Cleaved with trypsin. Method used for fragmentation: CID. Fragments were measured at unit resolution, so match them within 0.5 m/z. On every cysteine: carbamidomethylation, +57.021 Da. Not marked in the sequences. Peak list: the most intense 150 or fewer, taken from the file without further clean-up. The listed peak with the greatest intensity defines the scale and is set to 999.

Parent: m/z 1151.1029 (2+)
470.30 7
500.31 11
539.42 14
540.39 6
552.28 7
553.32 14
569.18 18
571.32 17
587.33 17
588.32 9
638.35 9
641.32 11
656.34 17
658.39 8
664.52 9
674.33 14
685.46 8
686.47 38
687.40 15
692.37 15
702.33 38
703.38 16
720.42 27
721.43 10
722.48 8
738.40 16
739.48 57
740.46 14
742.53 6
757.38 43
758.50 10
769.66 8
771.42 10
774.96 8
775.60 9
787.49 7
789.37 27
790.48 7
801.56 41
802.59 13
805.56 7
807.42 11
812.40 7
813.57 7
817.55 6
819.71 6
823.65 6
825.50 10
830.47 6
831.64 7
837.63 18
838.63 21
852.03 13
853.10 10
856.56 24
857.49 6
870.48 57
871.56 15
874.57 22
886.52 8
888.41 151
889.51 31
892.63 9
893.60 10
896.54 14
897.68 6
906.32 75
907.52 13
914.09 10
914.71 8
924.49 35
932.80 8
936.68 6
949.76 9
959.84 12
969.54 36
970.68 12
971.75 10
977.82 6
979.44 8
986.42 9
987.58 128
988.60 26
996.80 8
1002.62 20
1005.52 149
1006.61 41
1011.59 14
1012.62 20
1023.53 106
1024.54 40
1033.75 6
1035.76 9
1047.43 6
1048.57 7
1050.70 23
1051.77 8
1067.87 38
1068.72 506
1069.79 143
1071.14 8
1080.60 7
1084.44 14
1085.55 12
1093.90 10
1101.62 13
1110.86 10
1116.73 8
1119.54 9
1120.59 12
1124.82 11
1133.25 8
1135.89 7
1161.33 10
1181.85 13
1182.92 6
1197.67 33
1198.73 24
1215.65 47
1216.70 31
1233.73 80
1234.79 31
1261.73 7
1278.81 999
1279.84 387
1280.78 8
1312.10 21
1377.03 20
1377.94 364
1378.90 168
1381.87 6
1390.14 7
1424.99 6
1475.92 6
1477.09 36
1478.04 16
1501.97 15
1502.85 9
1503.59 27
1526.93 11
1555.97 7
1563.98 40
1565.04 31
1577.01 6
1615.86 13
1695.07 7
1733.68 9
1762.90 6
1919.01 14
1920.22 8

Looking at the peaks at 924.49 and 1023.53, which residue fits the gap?
Spacing 99.04 -> valine (V), residue mass 99.07.

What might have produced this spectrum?
SLMSSTMSVVPIPGLDFGVDLK(+8) [almost certain]

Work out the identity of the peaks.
{"1278.81": "y12", "1068.72": "y10", "1279.84": "y12 isotope", "1377.94": "y13", "1378.90": "y13 isotope", "1005.52": "b10-H2O", "1069.79": "y10 isotope", "1023.53": "b10", "1233.73": "b12", "1215.65": "b12-H2O", "1006.61": "b10-H2O isotope", "801.56": "y7", "1024.54": "b10 isotope", "1563.98": "y15", "686.47": "y6", "1477.09": "y14", "924.49": "b9", "1234.79": "b12 isotope", "1565.04": "y15 isotope", "720.42": "b7-H2O", "1050.70": "y10-H2O", "1478.04": "y14 isotope", "687.40": "y6 isotope", "802.59": "y7 isotope", "721.43": "b7-H2O isotope", "1051.77": "y10-H2O isotope"}

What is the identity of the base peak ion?
m/z 1278.81 is assigned as y12, that is, the last 12 residues (PIPGLDFGVDLK), charge 1+.

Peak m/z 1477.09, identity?
The annotation at m/z 1477.09 is y14, which stands for the last 14 residues (VVPIPGLDFGVDLK), charge 1+.

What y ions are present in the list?
y6, y7, y10, y12, y13, y14 and y15.

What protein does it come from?
Uncharacterized protein (NWMN_0948, A0A0H3KFN5), residues 53 to 74.